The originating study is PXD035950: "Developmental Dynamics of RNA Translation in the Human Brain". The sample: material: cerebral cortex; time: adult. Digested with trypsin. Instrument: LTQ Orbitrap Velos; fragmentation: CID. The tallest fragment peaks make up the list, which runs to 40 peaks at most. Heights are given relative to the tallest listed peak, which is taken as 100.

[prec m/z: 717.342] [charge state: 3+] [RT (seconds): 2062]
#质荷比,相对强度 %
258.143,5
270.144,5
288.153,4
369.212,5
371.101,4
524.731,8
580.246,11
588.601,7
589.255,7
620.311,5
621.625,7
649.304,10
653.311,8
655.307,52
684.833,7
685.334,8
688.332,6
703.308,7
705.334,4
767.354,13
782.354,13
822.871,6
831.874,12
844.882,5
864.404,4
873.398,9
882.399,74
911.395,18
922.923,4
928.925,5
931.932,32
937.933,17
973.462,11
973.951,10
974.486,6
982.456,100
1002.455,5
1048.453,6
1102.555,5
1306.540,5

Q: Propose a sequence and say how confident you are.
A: SVTVTQ(deam)KVEEHEETFEEK - 99%

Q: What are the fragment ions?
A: {"982.456": "y16²⁺", "882.399": "y14²⁺", "655.307": "y16³⁺", "931.932": "y15²⁺", "911.395": "y7", "937.933": "b16²⁺", "767.354": "y12²⁺", "782.354": "y6", "831.874": "y13²⁺", "580.246": "y9-H2O²⁺", "973.951": "y16-NH3²⁺", "873.398": "y14-H2O²⁺", "653.311": "y5", "685.334": "b12²⁺ iso1", "524.731": "y8²⁺", "589.255": "y9²⁺", "703.308": "y11²⁺", "684.833": "b12²⁺", "621.625": "y15³⁺", "1048.453": "y8", "688.332": "y17³⁺", "822.871": "y13-H2O²⁺", "1002.455": "b17²⁺", "270.144": "b3-H2O", "620.311": "b11²⁺", "1306.540": "y10", "928.925": "b16-H2O²⁺", "369.212": "b4-H2O", "258.143": "y2-H2O", "1102.555": "b10", "864.404": "b15-H2O²⁺", "922.923": "y15-H2O²⁺", "288.153": "b3"}